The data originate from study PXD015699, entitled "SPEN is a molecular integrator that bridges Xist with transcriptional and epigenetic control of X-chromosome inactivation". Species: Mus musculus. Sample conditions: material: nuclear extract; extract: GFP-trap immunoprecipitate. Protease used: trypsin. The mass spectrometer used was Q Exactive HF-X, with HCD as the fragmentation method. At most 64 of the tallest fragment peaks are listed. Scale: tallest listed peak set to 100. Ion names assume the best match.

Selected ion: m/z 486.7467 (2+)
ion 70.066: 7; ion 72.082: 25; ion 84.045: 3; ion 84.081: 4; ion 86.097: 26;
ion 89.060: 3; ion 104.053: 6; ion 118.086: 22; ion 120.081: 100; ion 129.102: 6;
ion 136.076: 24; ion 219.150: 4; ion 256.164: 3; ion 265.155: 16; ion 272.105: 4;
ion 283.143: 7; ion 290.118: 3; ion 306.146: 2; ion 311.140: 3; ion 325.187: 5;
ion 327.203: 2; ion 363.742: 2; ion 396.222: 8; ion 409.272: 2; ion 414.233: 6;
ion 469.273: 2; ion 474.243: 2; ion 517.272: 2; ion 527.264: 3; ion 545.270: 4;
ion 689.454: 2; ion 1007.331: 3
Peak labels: 118.086: y1 | 265.155: y2 | 290.118: b3 | 474.243: b5 | 272.105: b3-H2O | 527.264: b6-H2O | 256.164: int(ALA) | 283.143: int(YF-CO) | 306.146: int(AAY) | 311.140: int(YF) | 327.203: int(ALAA) | 72.082: Imm-V | 86.097: Imm-L/I | 104.053: Imm-M | 120.081: Imm-F | 136.076: Imm-Y
Peptide call: MSALAAYFV
Confidence: 99%
Formula: C46H69N9O12S | Bond coverage: 4 of 8 | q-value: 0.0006 | Source protein: DNA topoisomerase 3-beta-1 (Top3b, Q9Z321) | Protein positions: 854-862 | Observed mass: 971.479 Da | Residues whose order the peaks leave open: M1-A3, L4-A5, A6-Y7